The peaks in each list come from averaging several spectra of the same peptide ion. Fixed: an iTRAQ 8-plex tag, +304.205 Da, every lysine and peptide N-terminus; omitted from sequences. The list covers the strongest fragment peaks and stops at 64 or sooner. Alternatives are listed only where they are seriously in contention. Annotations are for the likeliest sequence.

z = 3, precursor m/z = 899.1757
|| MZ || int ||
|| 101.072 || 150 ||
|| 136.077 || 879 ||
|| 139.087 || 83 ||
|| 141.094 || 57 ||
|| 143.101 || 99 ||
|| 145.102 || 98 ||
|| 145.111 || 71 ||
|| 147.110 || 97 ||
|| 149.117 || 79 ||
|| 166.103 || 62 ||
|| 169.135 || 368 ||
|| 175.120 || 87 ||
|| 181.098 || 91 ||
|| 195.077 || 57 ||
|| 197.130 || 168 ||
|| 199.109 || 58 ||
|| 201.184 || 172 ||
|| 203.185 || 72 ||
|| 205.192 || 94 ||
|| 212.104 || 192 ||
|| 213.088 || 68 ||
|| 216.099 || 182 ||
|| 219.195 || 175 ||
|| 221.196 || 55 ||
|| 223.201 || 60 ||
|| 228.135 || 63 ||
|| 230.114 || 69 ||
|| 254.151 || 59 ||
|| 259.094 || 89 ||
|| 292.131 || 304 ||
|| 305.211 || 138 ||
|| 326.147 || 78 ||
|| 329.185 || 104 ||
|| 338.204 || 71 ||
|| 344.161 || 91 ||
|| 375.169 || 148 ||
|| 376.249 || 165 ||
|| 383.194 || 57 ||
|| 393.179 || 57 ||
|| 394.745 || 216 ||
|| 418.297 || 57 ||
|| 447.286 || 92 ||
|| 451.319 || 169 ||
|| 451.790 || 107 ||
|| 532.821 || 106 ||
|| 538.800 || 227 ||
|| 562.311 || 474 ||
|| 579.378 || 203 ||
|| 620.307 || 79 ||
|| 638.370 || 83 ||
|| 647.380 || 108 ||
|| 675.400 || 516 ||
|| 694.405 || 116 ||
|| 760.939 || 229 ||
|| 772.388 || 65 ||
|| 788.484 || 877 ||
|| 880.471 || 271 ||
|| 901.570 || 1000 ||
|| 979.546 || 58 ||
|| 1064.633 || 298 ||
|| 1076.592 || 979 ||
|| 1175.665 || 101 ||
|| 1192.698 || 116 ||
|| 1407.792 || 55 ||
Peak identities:
* 451.319 = y1
* 579.378 = y2
* 694.405 = y3
* 880.471 = y5
* 979.546 = y6
* 1076.592 = y7
* 538.800 = y7(2+)
* 1175.665 = y8
* 376.249 = b1
* 447.286 = b2
* 562.311 = b3
* 675.400 = b4
* 788.484 = b5
* 901.570 = b6
* 1064.633 = b7
* 1192.698 = b8
* 1407.792 = b10
* 169.135 = internal VP-28
* 197.130 = internal VP
* 212.104 = internal QT-18
* 216.099 = internal TN
* 228.135 = internal NL
* 230.114 = internal QT
* 254.151 = internal PVG
* 292.131 = internal YQ
* 326.147 = internal QTN-18
* 329.185 = internal TNL
* 344.161 = internal QTN
* 375.169 = internal YQT-18
* 383.194 = internal PVGE
* 393.179 = internal YQT
* 101.072 = imm Q
* 136.077 = imm Y
* 305.211 = intact tag
Best hit: AADILLYQTNLVPVGEDQK (0.99)
Calculated mass: 2694.5054 Da
Bonds covered: 16 of 18
From protein: Tryptophan--tRNA ligase (trpS, P00954)
Protein positions: 133-151
Organism: Escherichia coli
Residues the ladder does not order: T9-N10, G15-E16

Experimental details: Sampled organism(s): Escherichia coli. Precursors were fragmented using HCD.